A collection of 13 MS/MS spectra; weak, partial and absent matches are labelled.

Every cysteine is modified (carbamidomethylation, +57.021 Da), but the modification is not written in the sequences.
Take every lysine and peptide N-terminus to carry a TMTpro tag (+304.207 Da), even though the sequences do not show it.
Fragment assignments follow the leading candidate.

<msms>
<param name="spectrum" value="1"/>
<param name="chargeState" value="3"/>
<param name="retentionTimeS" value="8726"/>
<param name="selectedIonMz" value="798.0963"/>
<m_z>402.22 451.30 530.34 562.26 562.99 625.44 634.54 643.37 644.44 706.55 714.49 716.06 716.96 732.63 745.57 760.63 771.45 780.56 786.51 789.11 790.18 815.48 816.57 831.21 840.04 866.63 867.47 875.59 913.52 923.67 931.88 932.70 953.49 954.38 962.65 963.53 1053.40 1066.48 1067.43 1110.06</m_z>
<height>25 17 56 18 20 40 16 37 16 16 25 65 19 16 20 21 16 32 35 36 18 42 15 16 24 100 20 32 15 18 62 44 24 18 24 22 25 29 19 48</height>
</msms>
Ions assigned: 402.22 is y3 +NLR | 530.34 is y4 +Q | 643.37 is y5 +I | 714.49 is y6 +A | 815.48 is y7 +T | 962.65 is y8 +F | 953.49 is b6 | 1066.48 is b7 +L | 634.54 is b10++ +GSG | 716.06 is b11++ +Y | 840.04 is b13++ +FT | 875.59 is b14++ +A | 931.88 is b15++ +I | 1110.06 is b18++ +QNL | 780.56 is b12-H2O++ | 866.63 is b14-H2O++ | 625.44 is b10-H2O++ or y5-H2O | 644.44 is y5 M+1 | 816.57 is y7 M+1 | 954.38 is b6 M+1 | 1067.43 is b7 M+1
Likeliest peptide: IDSGLYLGSGYFTAIQNLR, near certain
Intensity explained: 64%
Bonds covered: 10 of 18
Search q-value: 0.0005
From protein: Lactotransferrin (LTF, P02788)
Neutral mass: 2391.267 Da
Residues whose order the peaks leave open: I1-Y6, G8-G10, N17-L18

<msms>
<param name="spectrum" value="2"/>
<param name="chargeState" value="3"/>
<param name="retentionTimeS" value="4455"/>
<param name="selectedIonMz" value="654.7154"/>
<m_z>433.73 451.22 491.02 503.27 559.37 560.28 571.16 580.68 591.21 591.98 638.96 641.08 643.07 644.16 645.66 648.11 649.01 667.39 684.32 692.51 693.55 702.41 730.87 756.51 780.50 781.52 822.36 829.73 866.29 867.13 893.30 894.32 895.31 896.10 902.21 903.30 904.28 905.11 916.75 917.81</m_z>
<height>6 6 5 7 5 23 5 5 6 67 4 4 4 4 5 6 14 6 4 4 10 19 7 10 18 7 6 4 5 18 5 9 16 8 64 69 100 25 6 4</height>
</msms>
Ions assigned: 451.22 is y1 +K | 667.39 is y3 +SE | 780.50 is y4 +L | 895.31 is y5 +D | 591.98 is b5++ | 756.51 is b8++ +LSE | 781.52 is y4 M+1
Likeliest peptide: KENSDLSEK, near certain
Intensity explained: 22%
Bonds covered: 4 of 8
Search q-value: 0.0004
From protein: Centromere protein F (CENPF, P49454)
Neutral mass: 1961.124 Da
Residues whose order the peaks leave open: K1-S4, S7-E8

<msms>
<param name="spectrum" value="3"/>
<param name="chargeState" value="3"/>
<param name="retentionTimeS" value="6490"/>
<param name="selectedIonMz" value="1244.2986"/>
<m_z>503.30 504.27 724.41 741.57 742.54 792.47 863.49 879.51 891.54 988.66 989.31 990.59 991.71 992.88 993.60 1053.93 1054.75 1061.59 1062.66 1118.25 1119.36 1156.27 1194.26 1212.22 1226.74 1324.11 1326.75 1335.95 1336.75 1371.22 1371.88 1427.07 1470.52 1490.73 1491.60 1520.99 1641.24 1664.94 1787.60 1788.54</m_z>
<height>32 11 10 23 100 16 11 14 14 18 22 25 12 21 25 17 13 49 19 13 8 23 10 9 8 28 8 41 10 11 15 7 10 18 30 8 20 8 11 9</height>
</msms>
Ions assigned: 792.47 is y4 | 879.51 is y5 +S | 1194.26 is y18++ | 1335.95 is y21++ +PVS | 1371.22 is y22++ +A | 1520.99 is y25++ +AEV | 891.54 is b6 | 990.59 is b7 +V | 1061.59 is b8 +A | 1427.07 is b24++ | 1470.52 is b25++ +S | 1641.24 is b28++ +PED | 863.49 is a6 | 1326.75 is b11-H2O or y21-H2O++ | 991.71 is b7 M+1 | 1062.66 is b8 M+1
Likeliest peptide: VSAEAEVAPVSPEVTQEVVEEHCASPEDK, very likely
Intensity explained: 36%
Bonds covered: 8 of 28
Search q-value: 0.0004
From protein: Microtubule-associated protein 1B (MAP1B, P46821)
Neutral mass: 3729.874 Da
Residues whose order the peaks leave open: V1-E4, A5-E6, P9-S11, P12-A24, P26-D28

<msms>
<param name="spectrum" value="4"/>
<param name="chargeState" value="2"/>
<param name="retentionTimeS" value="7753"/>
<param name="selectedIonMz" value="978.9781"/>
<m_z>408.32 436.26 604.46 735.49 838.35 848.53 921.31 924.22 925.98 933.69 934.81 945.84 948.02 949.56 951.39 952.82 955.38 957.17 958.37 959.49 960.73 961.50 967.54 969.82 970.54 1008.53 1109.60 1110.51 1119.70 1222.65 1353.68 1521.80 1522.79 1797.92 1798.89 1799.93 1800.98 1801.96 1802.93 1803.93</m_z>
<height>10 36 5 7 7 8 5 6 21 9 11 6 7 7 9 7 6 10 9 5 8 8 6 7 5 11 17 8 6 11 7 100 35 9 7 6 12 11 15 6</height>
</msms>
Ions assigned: 838.35 is y7 | 951.39 is y8 +L | 1008.53 is y9 +G | 1109.60 is y10 +T | 1222.65 is y11 +L | 1353.68 is y12 +M | 1521.80 is y14 +PA | 436.26 is b1 +M | 604.46 is b3 +PA | 735.49 is b4 +M | 848.53 is b5 +L | 949.56 is b6 +T | 1119.70 is b8 +GL | 408.32 is a1 | 1110.51 is y10 M+1 | 1522.79 is y14 M+1
Likeliest peptide: MPAMLTGLCQGCGTR, near certain
Intensity explained: 59%
Bonds covered: 7 of 14
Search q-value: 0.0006
From protein: Cell surface hyaluronidase CEMIP2 (CEMIP2, Q9UHN6)
Neutral mass: 1955.942 Da
Residues whose order the peaks leave open: P2-A3, C9-R15

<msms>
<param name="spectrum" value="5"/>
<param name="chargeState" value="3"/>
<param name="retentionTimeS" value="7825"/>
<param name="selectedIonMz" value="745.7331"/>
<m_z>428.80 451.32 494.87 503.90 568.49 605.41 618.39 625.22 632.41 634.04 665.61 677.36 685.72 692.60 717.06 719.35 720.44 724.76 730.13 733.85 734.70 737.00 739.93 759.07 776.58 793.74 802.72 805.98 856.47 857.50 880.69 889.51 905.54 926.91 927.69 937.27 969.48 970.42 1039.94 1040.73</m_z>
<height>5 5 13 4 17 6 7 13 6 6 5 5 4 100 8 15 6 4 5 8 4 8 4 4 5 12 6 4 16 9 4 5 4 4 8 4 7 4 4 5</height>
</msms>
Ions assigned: 632.41 is y6 | 719.35 is y7 +S | 856.47 is y8 +H | 969.48 is y9 +L | 677.36 is b4 | 776.58 is b5 +V | 905.54 is b6 +E | 634.04 is b9++ +TFI | 759.07 is b11++ +LH | 889.51 is b14++ +SSS | 793.74 is b12-H2O++ | 625.22 is b9-H2O++ or b9-NH3++ | 720.44 is y7 M+1 | 857.50 is y8 M+1 | 970.42 is y9 M+1
Likeliest peptide: TGDVVETFILHSSSPSVR, very likely
Intensity explained: 33%
Bonds covered: 8 of 17
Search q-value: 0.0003
From protein: Triple functional domain protein (TRIO, O75962)
Neutral mass: 2234.177 Da
Residues whose order the peaks leave open: T1-V4, T7-I9, P15-R18

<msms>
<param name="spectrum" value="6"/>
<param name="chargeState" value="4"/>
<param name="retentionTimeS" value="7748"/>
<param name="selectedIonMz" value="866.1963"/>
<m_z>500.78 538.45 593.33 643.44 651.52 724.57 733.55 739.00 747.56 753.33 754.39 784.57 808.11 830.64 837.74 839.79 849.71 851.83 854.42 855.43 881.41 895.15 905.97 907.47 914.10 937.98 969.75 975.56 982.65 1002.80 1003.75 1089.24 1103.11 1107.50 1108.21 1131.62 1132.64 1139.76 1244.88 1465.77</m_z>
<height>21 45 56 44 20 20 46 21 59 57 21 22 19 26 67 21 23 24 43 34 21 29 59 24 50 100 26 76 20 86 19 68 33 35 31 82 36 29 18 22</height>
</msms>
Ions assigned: 538.45 is y2 +SK | 651.52 is y3 +I | 643.44 is y9++ | 1107.50 is y18++ | 739.00 is y18+++ | 784.57 is y19+++ +H | 905.97 is y22+++ +FGC | 747.56 is b4 | 1089.24 is b17++ | 1139.76 is b18++ +T | 1244.88 is b20++ +PL | 975.56 is b24+++ | 895.15 is y14++ or b13++
Likeliest peptide: TLLDFGCHPSLQDSEGDTPLHDAISK, near certain
Intensity explained: 34%
Bonds covered: 8 of 25
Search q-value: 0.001
From protein: E3 ubiquitin-protein ligase MIB1 (MIB1, Q86YT6)
Neutral mass: 3460.756 Da
Residues whose order the peaks leave open: T1-D4, F5-C7, P9-D17, P19-L20, H21-A23, S25-K26

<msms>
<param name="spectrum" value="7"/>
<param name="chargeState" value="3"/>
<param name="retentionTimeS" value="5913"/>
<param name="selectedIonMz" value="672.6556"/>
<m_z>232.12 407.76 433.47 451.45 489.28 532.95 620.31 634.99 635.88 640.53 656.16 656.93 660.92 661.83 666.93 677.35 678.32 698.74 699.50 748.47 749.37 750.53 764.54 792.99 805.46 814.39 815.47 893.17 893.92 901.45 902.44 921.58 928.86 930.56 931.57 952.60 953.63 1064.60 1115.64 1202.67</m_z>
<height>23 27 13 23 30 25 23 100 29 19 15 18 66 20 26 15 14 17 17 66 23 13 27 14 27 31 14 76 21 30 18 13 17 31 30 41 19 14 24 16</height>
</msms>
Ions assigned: 232.12 is y2 +GR | 489.28 is y5 +GAE | 620.31 is y6 +M | 677.35 is y7 +G | 814.39 is y8 +H | 407.76 is y8++ | 901.45 is y9 +S | 451.45 is y9++ | 1064.60 is y10 +Y | 532.95 is y10++ | 634.99 is y12++ +GF | 748.47 is b4 | 805.46 is b5 +G | 952.60 is b6 +F | 1115.64 is b7 +Y | 1202.67 is b8 +S | 698.74 is b10++ +HG | 764.54 is b11++ +M | 893.17 is b14++ +GAE | 921.58 is b15++ +G | 666.93 is precursor-H2O+++ | 749.37 is b4 M+1 | 815.47 is y8 M+1 | 902.44 is y9 M+1 | 953.63 is b6 M+1
Likeliest peptide: QSLDGFYSHGMGAEGR, near certain
Intensity explained: 69%
Bonds covered: 10 of 15
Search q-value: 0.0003
From protein: A-kinase anchor protein 13 (AKAP13, Q12802)
Neutral mass: 2014.945 Da
Residues whose order the peaks leave open: Q1-D4, G12-E14

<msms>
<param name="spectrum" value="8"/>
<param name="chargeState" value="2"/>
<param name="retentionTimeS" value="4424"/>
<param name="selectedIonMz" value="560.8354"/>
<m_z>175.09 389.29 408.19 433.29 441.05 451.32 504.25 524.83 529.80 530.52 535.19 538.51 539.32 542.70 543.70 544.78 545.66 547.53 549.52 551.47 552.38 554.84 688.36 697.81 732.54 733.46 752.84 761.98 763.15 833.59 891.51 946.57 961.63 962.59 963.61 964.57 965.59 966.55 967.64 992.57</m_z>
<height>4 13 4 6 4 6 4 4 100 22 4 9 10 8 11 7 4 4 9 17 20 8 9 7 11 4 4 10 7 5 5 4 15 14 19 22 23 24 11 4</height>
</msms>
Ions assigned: 175.09 is y1 +R | 389.29 is y3 +TL | 688.36 is y6 +AVE | 433.29 is b1 +Q | 504.25 is b2 +A | 732.54 is b4 +VE | 833.59 is b5 +T | 946.57 is b6 +L | 733.46 is b4 M+1
Likeliest peptide: QAVETLR, very likely
Intensity explained: 13%
Bonds covered: 5 of 6
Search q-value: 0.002
From protein: Tyrosine-protein phosphatase non-receptor type 13 (PTPN13, Q12923)
Neutral mass: 1119.656 Da
Residues whose order the peaks leave open: V3-E4

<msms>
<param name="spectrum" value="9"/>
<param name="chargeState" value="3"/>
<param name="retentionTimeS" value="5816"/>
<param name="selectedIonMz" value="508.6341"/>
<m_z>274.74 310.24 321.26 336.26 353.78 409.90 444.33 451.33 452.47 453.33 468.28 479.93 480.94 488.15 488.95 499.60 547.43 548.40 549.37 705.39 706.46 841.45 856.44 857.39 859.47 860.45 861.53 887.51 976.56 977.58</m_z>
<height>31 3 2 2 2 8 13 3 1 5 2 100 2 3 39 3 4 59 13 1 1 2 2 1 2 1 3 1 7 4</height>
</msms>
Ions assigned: 451.33 is y1 +K | 548.40 is y2 +P | 453.33 is y6++ | 310.24 is b4++ | 444.33 is y6-H2O++ | 274.74 is y2++ or b3++ | 479.93 is b8-H2O++ or y7-H2O++ | 488.95 is y7++ or b8++ | 452.47 is y1 M+1 | 549.37 is y2 M+1
Likeliest peptide: AATAATQGPK, long shot; SRQNWPK, long shot; LTASPSDPK, long shot
Another sequence also explains some of the peaks.
Neutral mass: 1522.880 Da

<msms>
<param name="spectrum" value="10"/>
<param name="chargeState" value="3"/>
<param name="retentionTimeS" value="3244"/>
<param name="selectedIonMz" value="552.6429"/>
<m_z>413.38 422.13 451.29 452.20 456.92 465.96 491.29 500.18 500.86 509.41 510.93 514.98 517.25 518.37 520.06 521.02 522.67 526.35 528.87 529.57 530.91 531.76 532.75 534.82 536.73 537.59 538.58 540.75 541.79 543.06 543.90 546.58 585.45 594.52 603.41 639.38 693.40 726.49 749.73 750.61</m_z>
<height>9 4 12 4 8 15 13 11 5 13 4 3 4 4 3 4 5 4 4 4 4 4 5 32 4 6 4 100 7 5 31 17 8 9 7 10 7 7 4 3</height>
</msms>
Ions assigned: 451.29 is y1 +K | 639.38 is y3 +ST | 726.49 is y4 +S | 465.96 is b7++ | 509.41 is b8++ +S | 413.38 is b6-H2O++ | 500.18 is b8-H2O++ | 543.90 is b9-H2O++ | 594.52 is b10-H2O++ or b3-H2O | 546.58 is precursor-H2O+++ | 452.20 is y1 M+1
Likeliest peptide: HGLSSGSSSTK, near certain
Intensity explained: 34%
Bonds covered: 3 of 10
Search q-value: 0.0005
From protein: Mediator of RNA polymerase II transcription subunit 1 (MED1, Q15648)
Neutral mass: 1654.907 Da
Residues whose order the peaks leave open: H1-S7, S9-T10

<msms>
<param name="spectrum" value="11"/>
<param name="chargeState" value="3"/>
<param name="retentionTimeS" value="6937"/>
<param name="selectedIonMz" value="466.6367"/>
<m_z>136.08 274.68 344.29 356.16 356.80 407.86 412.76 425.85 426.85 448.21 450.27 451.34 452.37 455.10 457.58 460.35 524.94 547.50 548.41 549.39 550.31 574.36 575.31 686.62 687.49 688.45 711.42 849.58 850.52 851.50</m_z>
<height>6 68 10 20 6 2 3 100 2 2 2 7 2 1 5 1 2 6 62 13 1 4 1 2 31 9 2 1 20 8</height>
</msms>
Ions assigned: 451.34 is y1 +K | 548.41 is y2 +P | 274.68 is y2++ | 711.42 is y3 +Y | 356.16 is y3++ | 412.76 is y4++ +I | 574.36 is b3 +GLV | 687.49 is b4 +I | 344.29 is b4++ | 850.52 is b5 +Y | 425.85 is b5++ | 136.08 is Y immonium | 452.37 is y1 M+1 | 549.39 is y2 M+1 | 575.31 is b3 M+1 | 688.45 is b4 M+1 | 851.50 is b5 M+1
Likeliest peptide: GLVIYPK, very likely
Intensity explained: 91%
Bonds covered: 4 of 6
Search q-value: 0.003
From protein: Ephrin-B1 (EFNB1, P98172)
Neutral mass: 1396.888 Da
Residues whose order the peaks leave open: G1-V3

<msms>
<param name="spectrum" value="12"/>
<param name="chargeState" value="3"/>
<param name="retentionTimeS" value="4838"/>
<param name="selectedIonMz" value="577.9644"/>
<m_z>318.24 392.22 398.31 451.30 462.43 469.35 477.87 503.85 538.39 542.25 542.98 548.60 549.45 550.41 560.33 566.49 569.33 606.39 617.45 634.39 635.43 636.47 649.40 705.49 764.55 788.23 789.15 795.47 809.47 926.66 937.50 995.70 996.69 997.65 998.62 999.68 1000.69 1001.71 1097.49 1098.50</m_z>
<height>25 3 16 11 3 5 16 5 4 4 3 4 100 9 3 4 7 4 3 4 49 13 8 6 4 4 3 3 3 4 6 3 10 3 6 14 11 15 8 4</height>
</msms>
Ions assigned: 451.30 is y1 +K | 538.39 is y2 +S | 635.43 is y3 +P | 318.24 is y3++ | 795.47 is y4 +C | 398.31 is y4++ | 462.43 is y5++ +Q | 542.25 is y6++ +C | 634.39 is y8++ +IA | 649.40 is b3 +CIA | 809.47 is b4 +C | 937.50 is b5 +Q | 469.35 is b5++ | 1097.49 is b6 +C | 549.45 is b6++ | 617.45 is y3-H2O | 560.33 is b2-H2O | 636.47 is y3 M+1 | 1098.50 is b6 M+1
Likeliest peptide: CIACQCPSK, near certain
Intensity explained: 66%
Bonds covered: 7 of 8
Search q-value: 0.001
From protein: E3 SUMO-protein ligase RanBP2 (RANBP2, P49792)
Neutral mass: 1730.871 Da
Residues whose order the peaks leave open: I2-A3

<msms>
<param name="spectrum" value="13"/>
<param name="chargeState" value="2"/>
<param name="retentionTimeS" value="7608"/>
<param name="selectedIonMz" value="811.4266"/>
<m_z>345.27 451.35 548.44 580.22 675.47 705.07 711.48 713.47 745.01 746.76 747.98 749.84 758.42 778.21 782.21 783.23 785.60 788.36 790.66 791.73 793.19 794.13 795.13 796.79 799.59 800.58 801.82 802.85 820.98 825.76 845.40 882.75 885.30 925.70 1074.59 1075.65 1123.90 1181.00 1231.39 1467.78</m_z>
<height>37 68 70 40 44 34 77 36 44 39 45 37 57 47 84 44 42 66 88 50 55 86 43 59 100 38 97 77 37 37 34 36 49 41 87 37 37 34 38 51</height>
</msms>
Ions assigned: 345.27 is y3 +GLR | 1074.59 is y9 | 548.44 is b2 +QD | 1075.65 is y9 M+1
Likeliest peptide: QDSWEVVEGLR, very likely
Intensity explained: 11%
Bonds covered: 2 of 10
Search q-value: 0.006
From protein: Oxysterol-binding protein-related protein 3 (OSBPL3, Q9H4L5)
Neutral mass: 1620.839 Da
Residues whose order the peaks leave open: Q1-D2, S3-E8, G9-R11

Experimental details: Source organism: Homo sapiens. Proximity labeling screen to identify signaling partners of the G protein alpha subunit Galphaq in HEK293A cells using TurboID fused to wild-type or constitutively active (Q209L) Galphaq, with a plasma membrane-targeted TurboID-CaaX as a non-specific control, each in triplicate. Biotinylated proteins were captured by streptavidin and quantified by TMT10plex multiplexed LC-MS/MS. Sample conditions: strain: HEK293A; material: cells; extract: streptavidin pulldown of biotinylated proteins; multiplexed conditions: Galphaq(Q209L)-TurboID, Galphaq(wild type)-TurboID, TurboID-CaaX control. The proteins had been digested by trypsin. Acquisition: CID on Orbitrap Fusion. Fragment masses are of low resolution, good to about 0.5 m/z.